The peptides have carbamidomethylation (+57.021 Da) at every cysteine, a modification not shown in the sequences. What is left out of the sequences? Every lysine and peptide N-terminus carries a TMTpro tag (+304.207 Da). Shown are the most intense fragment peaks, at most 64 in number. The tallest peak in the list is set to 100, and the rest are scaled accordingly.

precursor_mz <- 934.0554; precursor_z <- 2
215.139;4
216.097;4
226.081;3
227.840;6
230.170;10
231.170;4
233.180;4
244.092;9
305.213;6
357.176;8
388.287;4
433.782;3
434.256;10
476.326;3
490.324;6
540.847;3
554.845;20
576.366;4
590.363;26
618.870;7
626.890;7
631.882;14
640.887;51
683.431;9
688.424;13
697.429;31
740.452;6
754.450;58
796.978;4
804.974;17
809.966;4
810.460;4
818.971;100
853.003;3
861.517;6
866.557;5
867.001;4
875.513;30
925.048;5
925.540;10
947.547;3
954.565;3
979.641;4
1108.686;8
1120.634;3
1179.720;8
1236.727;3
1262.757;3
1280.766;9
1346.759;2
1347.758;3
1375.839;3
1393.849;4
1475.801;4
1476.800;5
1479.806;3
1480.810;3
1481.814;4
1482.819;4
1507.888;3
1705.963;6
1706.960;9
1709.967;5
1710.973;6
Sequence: EKLEATINELV
Confidence: confident
Mass error: +0.2 ppm
Explained intensity: 70%
Bond coverage: 10 of 10
Taxon: Homo sapiens
Peak labels:
int. TI	215.14
int. NE-CO	216.10
int. NE-H2O	226.08
y2	231.17
int. NE	244.09
tag ion	305.21
int. INE	357.18
b1	434.26
b5^2	590.36
b6-H2O^2	631.88
b6^2	640.89
b7-H2O^2	688.42
b7^2	697.43
b8^2	754.45
b9-H2O^2	809.97
b9-NH3^2	810.46
b9^2	818.97
b2	866.56
b10-NH3^2	867.00
b10^2	875.51
parent-H2O^2	925.05
parent-NH3^2	925.54
b3	979.64
b4	1108.69
b5	1179.72
b6-H2O	1262.76
b6	1280.77
b7-H2O	1375.84
b7	1393.85
b8	1507.89

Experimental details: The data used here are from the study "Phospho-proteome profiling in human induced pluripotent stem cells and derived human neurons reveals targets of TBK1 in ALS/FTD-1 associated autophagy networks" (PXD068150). The biological material was derived from Homo sapiens. Sample conditions: method: TMTpro 18-plex, Orbitrap HCD MS2. Proteins were digested with trypsin. Precursors were fragmented using HCD.